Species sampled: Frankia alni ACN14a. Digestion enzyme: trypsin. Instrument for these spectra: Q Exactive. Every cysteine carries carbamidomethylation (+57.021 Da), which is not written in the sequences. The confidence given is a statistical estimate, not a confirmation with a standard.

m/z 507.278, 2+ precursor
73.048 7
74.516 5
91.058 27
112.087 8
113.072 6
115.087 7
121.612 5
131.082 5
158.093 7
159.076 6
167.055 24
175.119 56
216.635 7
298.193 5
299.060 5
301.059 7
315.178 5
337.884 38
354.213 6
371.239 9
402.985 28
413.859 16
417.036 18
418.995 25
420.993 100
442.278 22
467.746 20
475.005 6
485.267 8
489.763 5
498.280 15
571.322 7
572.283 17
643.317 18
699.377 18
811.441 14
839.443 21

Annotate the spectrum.
175.119 y1
371.239 y3
442.278 y4
571.322 y5
699.377 y6
159.076 b2
315.178 b3
572.283 b5
643.317 b6
839.443 b8
158.093 y1-NH3
354.213 y3-NH3
131.082 a2
811.441 a8
498.280 p-H2O 2+
112.087 R-NH3 immonium

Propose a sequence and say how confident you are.
- GTRQEAPVR	very strong

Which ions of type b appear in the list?
b2, b3, b5, b6 and b8.

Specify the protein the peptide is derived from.
Terpene synthesis protein (FRAAL5491, Q0REI6), residues 2 to 10.

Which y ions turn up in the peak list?
y1, y3, y4, y5 and y6.